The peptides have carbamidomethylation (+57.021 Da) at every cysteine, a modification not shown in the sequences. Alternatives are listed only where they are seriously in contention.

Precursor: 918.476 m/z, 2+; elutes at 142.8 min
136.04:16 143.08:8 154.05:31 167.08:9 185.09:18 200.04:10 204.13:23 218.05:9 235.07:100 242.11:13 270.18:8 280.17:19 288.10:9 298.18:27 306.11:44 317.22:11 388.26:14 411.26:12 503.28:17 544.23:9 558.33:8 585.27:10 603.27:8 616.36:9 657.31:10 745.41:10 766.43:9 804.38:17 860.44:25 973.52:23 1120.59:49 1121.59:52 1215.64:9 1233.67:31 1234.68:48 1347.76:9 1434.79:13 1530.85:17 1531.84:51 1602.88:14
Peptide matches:
1. SM(ox)APSIIFIDEIDAIGK (99%)
Monoisotopic mass: 1834.9387 Da; Share of listed intensity explained: 66%; Cleavages seen: 12 of 16; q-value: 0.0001; Taxon: Saccharomyces cerevisiae; Neutral mass: 1834.937 Da; Order taken from the database: S1-M2, P4-I6, G16-K17
Fragment ions:
  167.08 internal-PS-H2O
  185.09 internal-PS
  204.13 y2
  235.07 b2
  242.11 b3-CH4SO
  280.17 internal-PSI-H2O
  288.10 b3-H2O
  298.18 internal-PSI
  306.11 b3
  317.22 y3
  388.26 y4
  411.26 internal-PSII
  503.28 y5
  558.33 internal-PSIIF
  585.27 b6-H2O
  616.36 y6
  745.41 y7
  860.44 y8
  973.52 y9
  1120.59 y10
  1121.59 y10 isotope
  1233.67 y11
  1530.85 y14

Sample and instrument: The specimen is from Saccharomyces cerevisiae. enzyme=trypsin. Measured on Orbitrap Exploris 480.